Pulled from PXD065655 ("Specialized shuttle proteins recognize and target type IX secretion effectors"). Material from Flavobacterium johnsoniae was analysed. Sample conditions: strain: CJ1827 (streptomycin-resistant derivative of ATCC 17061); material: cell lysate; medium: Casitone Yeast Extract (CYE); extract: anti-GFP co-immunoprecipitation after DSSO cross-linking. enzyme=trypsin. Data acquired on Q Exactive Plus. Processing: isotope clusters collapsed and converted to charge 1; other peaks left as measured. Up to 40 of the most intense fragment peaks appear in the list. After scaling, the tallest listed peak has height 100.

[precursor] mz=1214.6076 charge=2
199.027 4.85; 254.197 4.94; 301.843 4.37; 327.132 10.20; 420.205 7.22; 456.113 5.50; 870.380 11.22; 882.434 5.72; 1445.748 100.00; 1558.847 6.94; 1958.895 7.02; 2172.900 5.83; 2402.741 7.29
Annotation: 420.205 y4, 1445.748 y14, 327.132 b2 +YY, 870.380 b7
Call: YYVSDLEIPLTTEGLADKTDGK, possible, 60% or other, possible, 40%
Measured neutral mass: 2427.201 Da